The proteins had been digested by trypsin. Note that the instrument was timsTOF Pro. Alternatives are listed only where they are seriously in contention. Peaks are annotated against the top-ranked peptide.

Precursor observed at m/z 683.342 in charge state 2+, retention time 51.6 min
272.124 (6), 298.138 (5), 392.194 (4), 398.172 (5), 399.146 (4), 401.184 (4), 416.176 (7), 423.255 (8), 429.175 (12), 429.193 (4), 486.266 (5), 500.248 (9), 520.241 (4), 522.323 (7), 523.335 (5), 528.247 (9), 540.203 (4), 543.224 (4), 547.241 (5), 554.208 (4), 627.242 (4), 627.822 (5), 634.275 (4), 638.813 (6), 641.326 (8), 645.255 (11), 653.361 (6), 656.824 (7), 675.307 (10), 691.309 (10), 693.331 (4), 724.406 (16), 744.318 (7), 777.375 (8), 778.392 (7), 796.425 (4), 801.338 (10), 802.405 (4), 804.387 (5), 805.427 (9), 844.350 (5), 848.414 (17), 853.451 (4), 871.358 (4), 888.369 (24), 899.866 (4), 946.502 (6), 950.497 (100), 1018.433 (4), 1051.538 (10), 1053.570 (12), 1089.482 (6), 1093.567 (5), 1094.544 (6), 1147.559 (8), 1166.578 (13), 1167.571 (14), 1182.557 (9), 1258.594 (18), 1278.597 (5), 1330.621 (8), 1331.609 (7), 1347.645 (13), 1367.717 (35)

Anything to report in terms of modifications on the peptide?
No modifications to list.

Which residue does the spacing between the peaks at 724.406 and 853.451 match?
For a gap of 129.045, the match is glutamate (E), with residue mass 129.043.

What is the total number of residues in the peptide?
12 amino acid residues.

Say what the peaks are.
internal PEA = 298.138 | b4-H2O = 398.172 | b4-NH3 = 399.146 | b4 = 416.176 | y3 = 423.255 | internal PEAM = 429.175 | y4 = 522.323 | internal PEAMV = 528.247 | y11-H2O²⁺ = 638.813 | y5 = 653.361 | internal PEAMVY = 691.309 | y6 = 724.406 | b8 = 844.350 | y7 = 853.451 | y8 = 950.497 | y9 = 1051.538 | y10 = 1166.578 | y10+i = 1167.571

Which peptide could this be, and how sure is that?
  AQDTPEAMVYLK - 99%

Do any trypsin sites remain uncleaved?
No missed cleavages.

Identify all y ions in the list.
y3, y4, y5, y6, y7, y8, y9 and y10.